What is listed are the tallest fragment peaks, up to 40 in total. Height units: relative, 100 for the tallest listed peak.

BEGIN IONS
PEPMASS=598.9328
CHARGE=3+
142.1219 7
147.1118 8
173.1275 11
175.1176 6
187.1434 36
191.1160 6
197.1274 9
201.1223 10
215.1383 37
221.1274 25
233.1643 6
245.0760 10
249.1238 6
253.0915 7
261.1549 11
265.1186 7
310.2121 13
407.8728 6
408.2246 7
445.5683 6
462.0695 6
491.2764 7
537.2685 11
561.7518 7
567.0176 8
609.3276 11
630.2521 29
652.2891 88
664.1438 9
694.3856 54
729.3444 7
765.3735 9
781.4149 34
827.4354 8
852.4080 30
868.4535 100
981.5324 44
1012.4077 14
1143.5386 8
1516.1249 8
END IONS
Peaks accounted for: y1 147.1118 | y2 261.1549 | y3 408.2246 | y4 537.2685 | y5 652.2891 | y6 765.3735 | y7 852.4080 | b2 249.1238 | b5 630.2521 | b9-H2O 1012.4077 | a2 221.1274
Plausible peptides: {"TFEHDPSESIDEFNK": "near certain"}
PTMs: none
Chemical formula: C78H111N19O30
Calculated mass: 1793.7744 Da
Error: +1.2 ppm
Intensity explained: 33%
Protein match: Bcl-2-associated transcription factor 1 (BCLAF1, Q9NYF8)
Residues the ladder does not order: T1-F2, E3-D5, P6-E8

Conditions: Organism: Homo sapiens. Protein cleavage by trypsin. Acquisition instrument: Q Exactive. Note that fragments of known charge are reported as if singly charged.